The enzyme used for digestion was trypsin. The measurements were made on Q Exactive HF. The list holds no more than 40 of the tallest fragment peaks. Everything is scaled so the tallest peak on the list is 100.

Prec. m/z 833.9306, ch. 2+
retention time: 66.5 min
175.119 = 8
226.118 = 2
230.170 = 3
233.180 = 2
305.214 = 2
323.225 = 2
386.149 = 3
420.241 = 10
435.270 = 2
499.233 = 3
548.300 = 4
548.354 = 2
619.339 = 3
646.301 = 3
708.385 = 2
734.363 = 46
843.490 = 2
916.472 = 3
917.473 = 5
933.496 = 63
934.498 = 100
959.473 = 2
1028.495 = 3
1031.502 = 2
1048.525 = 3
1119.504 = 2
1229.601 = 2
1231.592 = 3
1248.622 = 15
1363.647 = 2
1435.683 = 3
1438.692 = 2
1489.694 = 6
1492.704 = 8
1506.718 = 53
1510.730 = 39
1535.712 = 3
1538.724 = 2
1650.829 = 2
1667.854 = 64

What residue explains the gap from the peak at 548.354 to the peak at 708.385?
A difference of 160.031 is observed; it matches cysteine (C) with carbamidomethylation, residue mass 160.031.

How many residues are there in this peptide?
11 residues long.

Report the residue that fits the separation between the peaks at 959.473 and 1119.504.
The separation is 160.031, consistent with cysteine (C) with carbamidomethylation at residue mass 160.031.

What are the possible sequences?
[TMTpro]-DQADPQC[Carbamidomethyl]LFLR - confident

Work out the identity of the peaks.
y1	175.12
intact tag	305.21
internal-PQC[Carbamidomethyl]	386.15
b1	420.24
y3	435.27
internal-PQC[Carbamidomethyl]L	499.23
b2	548.30
y4	548.35
b3	619.34
internal-PQC[Carbamidomethyl]LF	646.30
y5	708.39
b4	734.36
y7-NH3	916.47
y7	933.50
b6	959.47
y8-NH3	1031.50
y8	1048.53
b7	1119.50
y10-H2O	1229.60